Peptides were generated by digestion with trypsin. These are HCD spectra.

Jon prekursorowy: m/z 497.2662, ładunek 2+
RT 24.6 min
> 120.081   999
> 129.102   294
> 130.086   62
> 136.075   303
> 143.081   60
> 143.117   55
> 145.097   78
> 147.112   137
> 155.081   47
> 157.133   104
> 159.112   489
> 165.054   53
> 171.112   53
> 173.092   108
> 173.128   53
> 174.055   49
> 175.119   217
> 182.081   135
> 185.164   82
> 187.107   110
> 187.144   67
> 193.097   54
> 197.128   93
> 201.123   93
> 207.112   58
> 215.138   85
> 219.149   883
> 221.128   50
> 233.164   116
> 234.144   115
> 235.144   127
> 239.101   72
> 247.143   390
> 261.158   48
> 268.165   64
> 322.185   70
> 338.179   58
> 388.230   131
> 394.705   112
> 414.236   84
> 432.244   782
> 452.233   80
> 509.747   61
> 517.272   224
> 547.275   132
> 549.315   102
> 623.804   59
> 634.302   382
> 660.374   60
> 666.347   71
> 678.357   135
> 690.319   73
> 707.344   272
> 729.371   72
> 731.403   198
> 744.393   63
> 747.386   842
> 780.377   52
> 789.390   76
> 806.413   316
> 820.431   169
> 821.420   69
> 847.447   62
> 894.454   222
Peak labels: 147.112 -> y1 | 234.144 -> y2 | 432.244 -> y4 | 547.275 -> y5 | 634.302 -> y6 | 747.386 -> y7 | 894.454 -> y8 | 247.143 -> b2 | 129.102 -> y1-H2O | 130.086 -> y1-NH3 | 414.236 -> y4-H2O | 729.371 -> y7-H2O | 219.149 -> a2 | 173.128 -> int(LS-CO) | 201.123 -> int(LS) | 233.164 -> int(FL-CO) | 261.158 -> int(FL) | 120.081 -> F immonium
Peptide: VFLSDPTSK
Estimated confidence: 0.99
Chemical formula: C45H72N10O15
Precursor error: -0.0 ppm
Backbone bonds with an ion: 7 of 8